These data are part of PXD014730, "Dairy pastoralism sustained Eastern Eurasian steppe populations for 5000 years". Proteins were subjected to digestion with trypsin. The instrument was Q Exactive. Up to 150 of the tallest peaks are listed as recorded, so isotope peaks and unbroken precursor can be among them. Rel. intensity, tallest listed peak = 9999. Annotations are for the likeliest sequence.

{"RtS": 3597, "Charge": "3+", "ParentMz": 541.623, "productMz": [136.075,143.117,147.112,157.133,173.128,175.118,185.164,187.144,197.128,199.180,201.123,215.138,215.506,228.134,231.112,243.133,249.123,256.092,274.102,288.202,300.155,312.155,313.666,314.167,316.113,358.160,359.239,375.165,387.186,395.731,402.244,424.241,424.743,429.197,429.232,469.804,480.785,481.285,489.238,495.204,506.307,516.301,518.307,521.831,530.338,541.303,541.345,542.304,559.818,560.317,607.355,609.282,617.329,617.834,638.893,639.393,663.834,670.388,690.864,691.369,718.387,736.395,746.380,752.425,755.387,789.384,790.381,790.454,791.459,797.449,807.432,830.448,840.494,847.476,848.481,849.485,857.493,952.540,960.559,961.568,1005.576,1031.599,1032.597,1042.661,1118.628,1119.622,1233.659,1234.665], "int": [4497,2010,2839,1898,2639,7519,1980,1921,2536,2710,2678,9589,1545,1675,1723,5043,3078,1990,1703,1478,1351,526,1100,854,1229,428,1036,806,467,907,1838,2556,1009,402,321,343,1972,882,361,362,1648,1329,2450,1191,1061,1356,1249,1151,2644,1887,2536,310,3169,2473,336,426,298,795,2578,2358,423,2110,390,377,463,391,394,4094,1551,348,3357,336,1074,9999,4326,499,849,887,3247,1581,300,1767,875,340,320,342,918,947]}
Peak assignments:
Imm-Y	136.075
y1	175.118
a2	215.138
int(GGL)	228.134
b2	243.133
int(N[Deamidated]SA-H2O)	256.092
int(N[Deamidated]SA)	274.102
y2	288.202
int(N[Deamidated]SAL)	387.186
y7 2+	395.731
y4	402.244
y8 2+	424.241
y8 2+ iso1	424.743
y9 2+	480.785
y9 2+ iso1	481.285
y10 2+	516.301
y5	530.338
y11 2+	559.818
y11 2+ iso1	560.317
y12 2+	617.329
y12 2+ iso1	617.834
y13 2+	690.864
y13 2+ iso1	691.369
y14-H2O 2+	746.380
y14 2+	755.387
y7	790.454
y7 iso1	791.459
y8-NH3	830.448
y8	847.476
y8 iso1	848.481
y8 iso2	849.485
y9	960.559
y9 iso1	961.568
y10	1031.599
y10 iso1	1032.597
y11	1118.628
y11 iso1	1119.622
y12	1233.659
y12 iso1	1234.665
Interpretation: IEFN[Deamidated]SALGPYKGGLR
Confidence: 0.99
Elemental formula: C74H115N19O22
Theoretical neutral mass: 1621.8464 Da
Explained intensity: 60%
Bond coverage: 12 of 14
Residues whose order the peaks leave open: P9-Y10